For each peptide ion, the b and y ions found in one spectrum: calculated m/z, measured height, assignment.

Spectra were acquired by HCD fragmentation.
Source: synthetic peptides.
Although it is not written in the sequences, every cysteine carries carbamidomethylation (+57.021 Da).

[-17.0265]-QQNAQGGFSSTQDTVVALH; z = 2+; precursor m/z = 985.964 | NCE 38
156.077 0.57 (y1)
240.098 0.37 (b2)
269.161 0.17 (y2)
340.198 0.18 (y3)
354.141 1.00 (b3)
425.178 0.45 (b4)
439.266 0.12 (y4)
538.335 0.02 (y5)
553.237 0.05 (b5)
610.258 0.10 (b6)
639.382 0.03 (y6)
667.279 0.03 (b7)
754.409 0.02 (y7)

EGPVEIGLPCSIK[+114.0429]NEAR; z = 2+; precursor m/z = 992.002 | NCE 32
175.119 0.02 (y1)
187.071 0.02 (b2)
246.156 0.04 (y2)
284.124 0.03 (b3)
375.199 0.01 (y3)
383.193 0.06 (b4)
489.242 0.03 (y4)
512.235 0.05 (b5)
594.793 0.07 (y9^2)
625.319 0.02 (b6)
682.341 0.05 (b7)
731.379 0.05 (y5)
795.425 0.02 (b8)
844.464 0.01 (y6)
931.496 0.05 (y7)
1091.526 0.04 (y8)
1188.579 1.00 (y9)
1301.663 0.10 (y10)
1358.684 0.53 (y11)
1471.769 0.18 (y12)
1600.811 0.10 (y13)

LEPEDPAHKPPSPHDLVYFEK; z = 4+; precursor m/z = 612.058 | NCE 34
147.113 0.43 (y1)
243.134 0.68 (b2)
276.155 0.15 (y2)
423.224 0.20 (y3)
469.229 0.10 (b4)
476.910 0.06 (y12^3)
519.608 0.03 (y13^3)
525.766 0.08 (y8^2)
565.295 0.13 (y14^3)
574.293 0.20 (y9^2)
586.287 0.20 (y4)
606.306 0.02 (b11^2)
617.809 0.03 (y10^2)
621.325 0.29 (y16^3)
659.667 0.11 (y17^3)
666.335 0.11 (y11^2)
685.356 0.12 (y5)
702.681 0.08 (y18^3)
714.862 1.00 (y12^2)
735.032 0.54 (y19^3)
778.909 0.12 (y13^2)
798.440 0.15 (y6)
847.438 0.08 (y14^2)
882.957 0.03 (y15^2)
913.467 0.18 (y7)
931.483 0.12 (y16^2)
988.997 0.05 (y17^2)
1050.526 0.08 (y8)
1053.518 0.03 (y18^2)
1147.578 0.08 (y9)
1234.610 0.04 (y10)
1331.663 0.07 (y11)
1428.716 0.23 (y12)

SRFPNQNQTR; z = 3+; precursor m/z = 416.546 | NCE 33
175.119 0.28 (y1)
196.108 0.02 (b3^2)
244.140 0.58 (b2)
276.167 0.24 (y2)
301.656 0.09 (b5^2)
365.685 0.03 (b6^2)
391.209 1.00 (b3)
404.225 0.38 (y3)
429.215 0.03 (y7^2)
488.262 0.01 (b4)
518.268 0.52 (y4)
602.305 0.42 (b5)
646.327 0.17 (y5)
730.363 0.07 (b6)
760.370 0.04 (y6)

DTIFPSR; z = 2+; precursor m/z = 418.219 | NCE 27
175.119 0.18 (y1)
217.082 0.22 (b2)
253.640 0.04 (y4^2)
330.166 0.05 (b3)
359.204 0.65 (y3)
506.272 1.00 (y4)
619.356 0.55 (y5)

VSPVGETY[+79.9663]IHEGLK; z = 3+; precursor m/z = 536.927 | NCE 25
147.113 0.05 (y1)
159.113 0.19 (y3^2)
187.108 0.22 (b2)
520.744 0.05 (y8^2)
613.776 0.54 (y10^2)
663.310 0.22 (y11^2)
711.837 1.00 (y12^2)
755.353 0.16 (y13^2)
1040.481 0.05 (y8)
1226.545 0.08 (y10)